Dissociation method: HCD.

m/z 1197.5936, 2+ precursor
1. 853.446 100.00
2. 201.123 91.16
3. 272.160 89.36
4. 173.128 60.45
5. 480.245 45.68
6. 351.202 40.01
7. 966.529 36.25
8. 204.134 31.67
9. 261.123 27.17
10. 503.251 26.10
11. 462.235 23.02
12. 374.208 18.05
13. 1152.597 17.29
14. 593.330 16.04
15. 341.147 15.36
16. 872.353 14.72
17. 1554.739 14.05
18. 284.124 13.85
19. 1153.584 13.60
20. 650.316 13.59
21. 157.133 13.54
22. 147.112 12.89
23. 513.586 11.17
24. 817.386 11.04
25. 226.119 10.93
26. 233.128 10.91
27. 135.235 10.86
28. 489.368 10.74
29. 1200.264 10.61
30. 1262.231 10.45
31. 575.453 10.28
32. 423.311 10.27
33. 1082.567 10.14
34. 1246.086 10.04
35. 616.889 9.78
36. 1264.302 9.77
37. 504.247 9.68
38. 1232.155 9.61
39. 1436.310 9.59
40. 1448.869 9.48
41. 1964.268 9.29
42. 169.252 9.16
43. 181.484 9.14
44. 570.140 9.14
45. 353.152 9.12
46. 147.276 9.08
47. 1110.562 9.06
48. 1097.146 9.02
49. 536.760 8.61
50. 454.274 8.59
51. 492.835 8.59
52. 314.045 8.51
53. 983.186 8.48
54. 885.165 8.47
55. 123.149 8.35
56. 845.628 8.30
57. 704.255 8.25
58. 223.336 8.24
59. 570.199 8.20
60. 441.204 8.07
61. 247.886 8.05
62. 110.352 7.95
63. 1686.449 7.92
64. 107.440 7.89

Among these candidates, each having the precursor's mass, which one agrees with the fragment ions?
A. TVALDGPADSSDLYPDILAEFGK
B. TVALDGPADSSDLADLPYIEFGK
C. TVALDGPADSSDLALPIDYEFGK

It's B: TVALDGPADSSDLADLPYIEFGK. For the b and y ions, the match counts are 8 for A, 10 for B and 8 for C.

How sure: very strong, 99%
Fragment ions:
m/z 147.112: y(1)
m/z 204.134: y(2)
m/z 351.202: y(3)
m/z 480.245: y(4)
m/z 593.330: y(5)
m/z 853.446: y(7)
m/z 966.529: y(8)
m/z 1152.597: y(10)
m/z 201.123: b(2)
m/z 272.160: b(3)
m/z 462.235: y(4)-H2O
m/z 173.128: a(2)
m/z 226.119: internal GPA
m/z 233.128: internal PY-CO
m/z 261.123: internal PY
m/z 284.124: internal PAD
m/z 341.147: internal DGPA
m/z 374.208: internal LPY
m/z 503.251: internal PYIE
m/z 650.316: internal PYIEF